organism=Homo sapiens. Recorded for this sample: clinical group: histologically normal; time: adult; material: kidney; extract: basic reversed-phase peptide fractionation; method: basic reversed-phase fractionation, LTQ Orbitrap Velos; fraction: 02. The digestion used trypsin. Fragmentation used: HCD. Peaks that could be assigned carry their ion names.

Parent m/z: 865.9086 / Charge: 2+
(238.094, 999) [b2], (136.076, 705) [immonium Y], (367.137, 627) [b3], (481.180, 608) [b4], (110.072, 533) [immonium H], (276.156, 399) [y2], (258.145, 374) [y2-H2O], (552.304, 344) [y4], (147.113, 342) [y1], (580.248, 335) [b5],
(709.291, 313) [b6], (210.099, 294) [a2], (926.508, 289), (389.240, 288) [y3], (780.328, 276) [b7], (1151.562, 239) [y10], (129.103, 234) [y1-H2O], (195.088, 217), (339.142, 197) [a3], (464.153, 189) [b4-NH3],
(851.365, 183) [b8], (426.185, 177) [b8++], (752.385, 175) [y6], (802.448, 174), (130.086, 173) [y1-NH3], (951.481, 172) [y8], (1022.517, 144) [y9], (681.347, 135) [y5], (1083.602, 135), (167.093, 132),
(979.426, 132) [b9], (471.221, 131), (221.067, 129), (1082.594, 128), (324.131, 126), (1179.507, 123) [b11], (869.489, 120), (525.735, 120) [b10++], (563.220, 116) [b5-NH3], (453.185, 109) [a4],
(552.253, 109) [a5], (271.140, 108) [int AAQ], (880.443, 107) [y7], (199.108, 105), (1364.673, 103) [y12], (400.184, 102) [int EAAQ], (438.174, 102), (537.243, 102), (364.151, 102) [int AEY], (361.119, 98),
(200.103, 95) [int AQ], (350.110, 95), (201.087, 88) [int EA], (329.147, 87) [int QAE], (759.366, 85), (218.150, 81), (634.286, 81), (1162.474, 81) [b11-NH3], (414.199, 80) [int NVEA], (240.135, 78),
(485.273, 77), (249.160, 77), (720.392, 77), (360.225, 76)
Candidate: [Carbamyl]-GHENVEAAQAEYIEK
ID confidence: confident
Mods: carbamylation on the N-terminus
Molecular formula: C73H111N21O28
Theoretical neutral mass: 1729.7907 Da
Error: +6.9 ppm
Backbone bonds with an ion: 13 of 14
From protein: Propionyl-CoA carboxylase beta chain, mitochondrial (PCCB, P05166)
Protein positions: 475-489
Species: Homo sapiens
Stretches of unproven order: G1-H2